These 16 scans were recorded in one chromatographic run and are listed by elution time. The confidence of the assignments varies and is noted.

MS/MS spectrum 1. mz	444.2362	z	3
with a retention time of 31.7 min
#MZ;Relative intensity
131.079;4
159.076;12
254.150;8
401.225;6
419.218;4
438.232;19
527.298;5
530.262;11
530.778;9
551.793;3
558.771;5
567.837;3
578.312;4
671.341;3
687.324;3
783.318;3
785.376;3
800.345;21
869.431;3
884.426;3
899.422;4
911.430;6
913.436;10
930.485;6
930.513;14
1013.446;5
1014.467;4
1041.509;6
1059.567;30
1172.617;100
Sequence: GTLEEQREQLK, probability 30%
Interpreted peaks:
- y9, 1172.62
- p-H2O^3, 438.23
- y7, 930.51
- b2, 159.08
- b3-H2O, 254.15
- y6^2, 401.23
- y9-NH3^2, 578.31

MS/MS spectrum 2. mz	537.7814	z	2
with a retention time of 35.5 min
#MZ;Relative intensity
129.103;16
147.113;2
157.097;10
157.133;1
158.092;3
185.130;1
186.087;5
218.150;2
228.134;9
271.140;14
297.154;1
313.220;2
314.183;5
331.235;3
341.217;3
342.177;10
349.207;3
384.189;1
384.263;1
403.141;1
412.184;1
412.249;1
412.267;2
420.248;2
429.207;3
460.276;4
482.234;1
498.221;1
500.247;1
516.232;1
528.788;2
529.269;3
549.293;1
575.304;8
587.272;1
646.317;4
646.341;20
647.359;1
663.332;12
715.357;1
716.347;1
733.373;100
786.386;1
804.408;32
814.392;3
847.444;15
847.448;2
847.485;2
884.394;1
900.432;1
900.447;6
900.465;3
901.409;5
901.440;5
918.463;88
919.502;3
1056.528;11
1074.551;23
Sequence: not identified

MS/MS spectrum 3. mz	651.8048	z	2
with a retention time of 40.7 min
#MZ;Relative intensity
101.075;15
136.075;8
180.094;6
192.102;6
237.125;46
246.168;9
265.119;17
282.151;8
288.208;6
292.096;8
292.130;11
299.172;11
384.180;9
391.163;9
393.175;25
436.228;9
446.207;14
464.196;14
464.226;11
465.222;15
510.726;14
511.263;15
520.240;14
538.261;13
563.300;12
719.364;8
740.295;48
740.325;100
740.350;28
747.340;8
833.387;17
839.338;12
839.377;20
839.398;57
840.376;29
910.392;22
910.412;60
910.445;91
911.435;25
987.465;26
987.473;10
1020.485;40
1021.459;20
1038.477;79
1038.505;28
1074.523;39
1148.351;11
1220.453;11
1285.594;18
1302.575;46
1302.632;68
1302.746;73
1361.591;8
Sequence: TYQAVSDYEAR, probability 85%
PTMs: none
Mass error: +4.8 ppm
Intensity explained: 39%
Protein: Uncharacterized protein (D915_003574, A0A2H1CHU6)
Interpreted peaks:
- y6, 740.33
- y9, 1038.48
- y8, 910.41
- y7, 839.40
- a2, 237.13
- y9-H2O, 1020.49
- b3, 393.18
- b8-H2O, 910.39
- y9-NH3, 1021.46
- b2, 265.12
- b4-H2O, 446.21
- y4, 538.26
- int. QAV, 299.17
- imm. Y, 136.08
- b7-H2O, 747.34

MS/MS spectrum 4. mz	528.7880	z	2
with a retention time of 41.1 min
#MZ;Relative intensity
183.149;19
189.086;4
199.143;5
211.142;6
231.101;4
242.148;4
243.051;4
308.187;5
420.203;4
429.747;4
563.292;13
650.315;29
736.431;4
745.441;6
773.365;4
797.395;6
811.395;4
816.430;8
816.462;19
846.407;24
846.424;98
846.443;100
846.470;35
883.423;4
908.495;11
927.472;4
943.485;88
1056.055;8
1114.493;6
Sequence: LPPVSSVSDR, probability 55%
Interpreted peaks:
- y8, 846.42
- y9, 943.49
- y6, 650.32
- a2, 183.15
- b2, 211.14

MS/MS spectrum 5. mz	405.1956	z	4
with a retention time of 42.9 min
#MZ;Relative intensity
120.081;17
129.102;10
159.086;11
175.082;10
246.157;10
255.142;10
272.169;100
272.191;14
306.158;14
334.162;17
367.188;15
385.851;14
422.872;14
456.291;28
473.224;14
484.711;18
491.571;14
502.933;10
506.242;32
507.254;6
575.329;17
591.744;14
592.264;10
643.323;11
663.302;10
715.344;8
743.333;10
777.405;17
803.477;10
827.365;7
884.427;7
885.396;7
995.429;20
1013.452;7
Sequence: FWEGPSHPGVHDPR, probability 45%
Interpreted peaks:
- y2, 272.17
- y4-H2O, 506.24
- b9, 995.43
- imm. F, 120.08
- y7, 777.41
- a2, 306.16
- y2-NH3, 255.14

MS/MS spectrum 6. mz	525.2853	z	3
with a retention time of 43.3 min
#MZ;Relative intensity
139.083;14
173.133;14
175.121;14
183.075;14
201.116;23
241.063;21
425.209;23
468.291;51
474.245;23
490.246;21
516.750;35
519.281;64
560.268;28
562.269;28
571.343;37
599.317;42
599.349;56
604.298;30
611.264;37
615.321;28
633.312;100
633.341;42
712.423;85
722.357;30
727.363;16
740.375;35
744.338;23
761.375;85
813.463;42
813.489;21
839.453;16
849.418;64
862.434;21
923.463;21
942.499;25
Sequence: TRPIMLTQATEGQK, probability 60%
Interpreted peaks:
- y6, 633.31
- b6, 712.42
- y7, 761.38
- p-H2O^3, 519.28
- b4, 468.29
- b7, 813.46
- y6-H2O, 615.32
- y7-NH3, 744.34
- y8, 862.43

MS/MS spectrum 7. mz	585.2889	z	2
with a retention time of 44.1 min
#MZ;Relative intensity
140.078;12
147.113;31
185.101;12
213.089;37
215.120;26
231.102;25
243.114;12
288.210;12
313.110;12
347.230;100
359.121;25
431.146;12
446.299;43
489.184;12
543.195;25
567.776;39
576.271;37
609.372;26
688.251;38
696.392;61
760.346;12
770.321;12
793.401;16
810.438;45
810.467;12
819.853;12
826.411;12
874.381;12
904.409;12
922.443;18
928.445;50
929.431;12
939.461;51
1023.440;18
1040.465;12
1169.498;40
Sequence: unassigned

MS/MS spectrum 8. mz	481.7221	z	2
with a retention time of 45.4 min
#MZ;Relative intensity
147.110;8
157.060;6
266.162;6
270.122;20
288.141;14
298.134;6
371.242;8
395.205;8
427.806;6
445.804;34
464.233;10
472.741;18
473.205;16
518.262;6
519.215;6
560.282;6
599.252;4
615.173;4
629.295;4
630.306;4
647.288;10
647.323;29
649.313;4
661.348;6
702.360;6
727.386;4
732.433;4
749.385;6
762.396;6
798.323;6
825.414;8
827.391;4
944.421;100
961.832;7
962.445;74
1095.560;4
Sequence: EWSFEHK, probability 70%
Interpreted peaks:
- y5, 647.32
- p-NH3^2, 473.21
- y3-H2O, 395.21
- y2-H2O, 266.16
- y4, 560.28
- b6-H2O, 798.32
- y5-H2O, 629.30

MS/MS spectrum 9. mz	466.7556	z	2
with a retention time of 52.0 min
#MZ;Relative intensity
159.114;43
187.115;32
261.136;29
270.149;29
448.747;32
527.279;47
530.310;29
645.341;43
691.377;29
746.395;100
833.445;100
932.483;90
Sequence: VSTDELLR, probability 65%
Interpreted peaks:
- y6, 746.40
- y7, 833.45
- a2, 159.11
- b3-H2O, 270.15

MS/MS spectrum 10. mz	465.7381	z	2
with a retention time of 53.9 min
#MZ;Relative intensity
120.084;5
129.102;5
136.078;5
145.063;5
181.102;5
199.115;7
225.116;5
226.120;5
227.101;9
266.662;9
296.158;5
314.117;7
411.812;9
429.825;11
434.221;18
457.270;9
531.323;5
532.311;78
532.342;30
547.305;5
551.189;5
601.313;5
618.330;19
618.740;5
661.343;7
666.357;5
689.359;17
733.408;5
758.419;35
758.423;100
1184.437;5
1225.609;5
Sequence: unidentified

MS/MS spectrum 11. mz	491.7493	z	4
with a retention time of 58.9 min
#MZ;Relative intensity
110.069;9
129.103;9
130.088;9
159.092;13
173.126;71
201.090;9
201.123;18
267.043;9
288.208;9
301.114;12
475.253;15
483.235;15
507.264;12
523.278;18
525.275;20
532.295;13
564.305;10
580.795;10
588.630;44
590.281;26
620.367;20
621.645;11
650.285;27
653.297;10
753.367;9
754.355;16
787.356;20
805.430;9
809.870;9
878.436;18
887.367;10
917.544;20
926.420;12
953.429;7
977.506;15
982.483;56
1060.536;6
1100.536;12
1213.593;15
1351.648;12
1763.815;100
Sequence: TVGDQLHLDVVHGSNMNK, probability 80%
Interpreted peaks:
- y16, 1763.82
- a2, 173.13
- p^2, 982.48
- y16^3, 588.63
- y6, 650.29
- y7, 787.36
- b2, 201.12
- y11, 1213.59
- y10, 1100.54
- int. GDQ, 301.11
- y17^3, 621.65
- b11-NH3^2, 580.80
- imm. H, 110.07
- y1-H2O, 129.10
- y1-NH3, 130.09
- b10-H2O, 1060.54

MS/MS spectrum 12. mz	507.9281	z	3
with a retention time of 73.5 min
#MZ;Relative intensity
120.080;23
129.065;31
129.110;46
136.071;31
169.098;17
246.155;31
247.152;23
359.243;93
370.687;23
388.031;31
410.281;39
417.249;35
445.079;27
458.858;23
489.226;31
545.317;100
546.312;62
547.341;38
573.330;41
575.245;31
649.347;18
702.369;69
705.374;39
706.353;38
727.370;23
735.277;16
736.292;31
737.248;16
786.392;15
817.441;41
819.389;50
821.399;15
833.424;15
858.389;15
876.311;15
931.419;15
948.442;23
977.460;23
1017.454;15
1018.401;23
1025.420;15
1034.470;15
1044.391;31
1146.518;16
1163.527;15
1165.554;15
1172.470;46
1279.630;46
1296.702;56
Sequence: unassigned

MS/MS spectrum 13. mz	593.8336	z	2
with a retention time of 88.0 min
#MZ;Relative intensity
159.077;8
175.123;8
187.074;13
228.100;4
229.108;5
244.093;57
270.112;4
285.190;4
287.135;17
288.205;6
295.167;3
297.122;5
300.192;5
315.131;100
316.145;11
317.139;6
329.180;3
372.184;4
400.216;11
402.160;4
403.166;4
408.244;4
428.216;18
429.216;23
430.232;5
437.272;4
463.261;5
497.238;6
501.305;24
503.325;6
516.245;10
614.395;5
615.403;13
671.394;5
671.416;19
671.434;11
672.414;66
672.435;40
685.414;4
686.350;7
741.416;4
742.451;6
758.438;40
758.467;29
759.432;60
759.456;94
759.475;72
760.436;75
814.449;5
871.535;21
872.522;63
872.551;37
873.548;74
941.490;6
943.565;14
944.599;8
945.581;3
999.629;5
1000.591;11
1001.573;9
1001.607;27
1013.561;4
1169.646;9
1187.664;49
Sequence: no confident match

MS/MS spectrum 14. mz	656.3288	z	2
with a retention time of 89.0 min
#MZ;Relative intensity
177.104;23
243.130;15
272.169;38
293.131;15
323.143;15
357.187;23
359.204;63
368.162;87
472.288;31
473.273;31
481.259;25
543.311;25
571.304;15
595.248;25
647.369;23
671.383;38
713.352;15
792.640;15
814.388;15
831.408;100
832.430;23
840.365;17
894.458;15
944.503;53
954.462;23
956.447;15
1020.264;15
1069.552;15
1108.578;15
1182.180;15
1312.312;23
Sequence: no reliable match

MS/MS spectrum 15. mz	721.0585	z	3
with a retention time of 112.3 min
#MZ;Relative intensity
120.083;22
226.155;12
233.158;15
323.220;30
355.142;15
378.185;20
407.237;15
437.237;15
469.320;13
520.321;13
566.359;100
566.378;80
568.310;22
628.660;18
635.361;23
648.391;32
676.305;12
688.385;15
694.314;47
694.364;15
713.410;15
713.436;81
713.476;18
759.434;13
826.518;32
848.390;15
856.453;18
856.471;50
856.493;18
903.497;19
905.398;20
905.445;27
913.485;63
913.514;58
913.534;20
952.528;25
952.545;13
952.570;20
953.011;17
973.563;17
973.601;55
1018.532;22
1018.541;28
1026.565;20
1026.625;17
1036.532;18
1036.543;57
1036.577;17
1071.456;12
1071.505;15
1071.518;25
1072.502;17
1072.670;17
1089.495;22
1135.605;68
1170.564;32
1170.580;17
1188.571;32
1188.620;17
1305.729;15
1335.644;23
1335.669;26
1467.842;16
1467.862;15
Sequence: no peptide assigned

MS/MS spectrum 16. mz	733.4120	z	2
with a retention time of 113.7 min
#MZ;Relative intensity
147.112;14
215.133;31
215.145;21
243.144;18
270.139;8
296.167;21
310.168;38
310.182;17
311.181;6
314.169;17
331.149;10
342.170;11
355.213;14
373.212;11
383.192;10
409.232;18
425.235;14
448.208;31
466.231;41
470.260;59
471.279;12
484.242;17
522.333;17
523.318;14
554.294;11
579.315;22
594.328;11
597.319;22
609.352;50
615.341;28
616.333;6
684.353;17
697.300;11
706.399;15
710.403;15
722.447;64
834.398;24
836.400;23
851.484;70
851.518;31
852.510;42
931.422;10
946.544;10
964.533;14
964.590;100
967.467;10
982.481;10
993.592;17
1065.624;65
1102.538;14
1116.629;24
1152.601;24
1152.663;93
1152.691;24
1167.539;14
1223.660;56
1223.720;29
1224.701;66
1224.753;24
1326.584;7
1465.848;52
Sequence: unknown

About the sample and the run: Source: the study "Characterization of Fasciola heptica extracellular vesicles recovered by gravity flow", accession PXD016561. The sample originates from Fasciola hepatica. Extracellular vesicles from 5 h adult worm excretory-secretory culture, concentrated by gravity flow dialysis (1000 kDa) and 0.2 µm filtered; in-solution trypsin digestion, C18 stage tip, nanoLC-ESI-MS/MS on Orbitrap Fusion, Mascot/Scaffold search. Sample details: material: extracellular vesicles from excretory-secretory products; time: adult stage, 5 h culture; extract: gravity flow dialysis isolation. Proteolysis was carried out with trypsin.